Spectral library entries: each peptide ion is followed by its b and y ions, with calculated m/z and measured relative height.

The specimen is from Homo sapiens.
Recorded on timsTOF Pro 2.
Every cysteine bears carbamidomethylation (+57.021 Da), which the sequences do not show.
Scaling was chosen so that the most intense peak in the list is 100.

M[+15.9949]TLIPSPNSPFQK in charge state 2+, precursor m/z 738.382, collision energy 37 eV
* 249.090 -> 75 b2,
* 362.174 -> 63 b3,
* 475.258 -> 100 b4,
* 519.293 -> 31 y4,
* 572.311 -> 33 b5,
* 606.325 -> 32 y5,
* 817.420 -> 37 y7,
* 904.452 -> 18 y8,
* 957.471 -> 34 b9,
* 1001.505 -> 48 y9,
* 1114.589 -> 17 y10

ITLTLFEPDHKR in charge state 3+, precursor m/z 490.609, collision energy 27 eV
* 440.273 -> 56 y3,
* 464.735 -> 100 y7^2+,
* 521.277 -> 96 y8^2+,
* 571.801 -> 63 y9^2+,
* 628.343 -> 63 y10^2+,
* 652.353 -> 94 y5,
* 678.867 -> 66 y11^2+,
* 781.395 -> 56 y6,
* 928.464 -> 64 y7,
* 1041.548 -> 58 y8

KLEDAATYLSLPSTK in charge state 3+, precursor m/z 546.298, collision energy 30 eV
* 248.160 -> 15 y2,
* 335.193 -> 34 y3,
* 365.193 -> 57 b7^2+,
* 432.245 -> 100 y4,
* 486.256 -> 40 b4,
* 545.329 -> 35 y5,
* 546.782 -> 54 b10^2+,
* 557.293 -> 43 b5,
* 603.324 -> 54 b11^2+,
* 628.330 -> 65 b6,
* 632.361 -> 91 y6,
* 729.378 -> 71 b7,
* 745.445 -> 50 y7,
* 892.441 -> 18 b8,
* 908.509 -> 46 y8,
* 1005.525 -> 38 b9,
* 1009.556 -> 18 y9,
* 1092.557 -> 23 b10

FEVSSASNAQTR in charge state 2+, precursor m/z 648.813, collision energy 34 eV
* 277.118 -> 75 b2,
* 376.187 -> 61 b3,
* 463.219 -> 36 b4,
* 475.262 -> 43 y4,
* 550.251 -> 39 b5,
* 589.305 -> 40 y5,
* 676.337 -> 88 y6,
* 747.374 -> 100 y7,
* 822.363 -> 23 b8,
* 834.406 -> 60 y8,
* 921.438 -> 99 y9,
* 1020.507 -> 29 y10

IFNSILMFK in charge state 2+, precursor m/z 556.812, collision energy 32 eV
* 294.181 -> 35 y2,
* 425.222 -> 73 y3,
* 462.235 -> 39 b4,
* 538.306 -> 35 y4,
* 575.319 -> 34 b5,
* 651.390 -> 23 y5,
* 688.403 -> 37 b6,
* 738.422 -> 40 y6,
* 852.465 -> 100 y7,
* 999.533 -> 41 y8

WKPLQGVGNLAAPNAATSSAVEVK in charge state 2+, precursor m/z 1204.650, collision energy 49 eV
* 820.441 -> 100 y8,
* 866.488 -> 52 b8,
* 962.515 -> 25 y10,
* 1093.615 -> 35 b10,
* 1173.611 -> 26 y12,
* 1244.648 -> 42 y13,
* 1315.685 -> 22 y14

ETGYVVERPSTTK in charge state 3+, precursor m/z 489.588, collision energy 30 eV
* 248.160 -> 50 y2,
* 345.201 -> 55 y6^2+,
* 451.182 -> 56 b4,
* 459.256 -> 68 y8^2+,
* 467.735 -> 67 b8^2+,
* 508.790 -> 91 y9^2+,
* 516.261 -> 65 b9^2+,
* 533.293 -> 48 y5,
* 590.322 -> 82 y10^2+,
* 618.833 -> 100 y11^2+,
* 669.357 -> 47 y12^2+,
* 689.394 -> 43 y6,
* 778.362 -> 37 b7,
* 818.437 -> 42 y7,
* 917.505 -> 56 y8,
* 1016.573 -> 29 y9

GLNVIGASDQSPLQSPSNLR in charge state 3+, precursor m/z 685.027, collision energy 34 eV
* 285.156 -> 100 b3,
* 384.224 -> 43 b4,
* 497.308 -> 70 b5,
* 506.283 -> 12 y9^2+,
* 554.330 -> 54 b6,
* 586.331 -> 73 y5,
* 625.367 -> 64 b7,
* 673.363 -> 59 y6,
* 801.421 -> 47 y7,
* 827.426 -> 57 b9,
* 1011.558 -> 54 y9,
* 1098.590 -> 36 y10

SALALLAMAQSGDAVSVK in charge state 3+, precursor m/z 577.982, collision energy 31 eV
* 272.160 -> 82 b3,
* 432.282 -> 84 y4,
* 445.733 -> 74 y9^2+,
* 456.282 -> 84 b5,
* 503.319 -> 72 y5,
* 569.366 -> 47 b6,
* 618.346 -> 62 y6,
* 640.403 -> 59 b7,
* 675.367 -> 100 y7,
* 695.374 -> 32 y14^2+,
* 762.399 -> 57 y8,
* 890.458 -> 61 y9,
* 961.495 -> 70 y10,
* 1163.573 -> 54 y12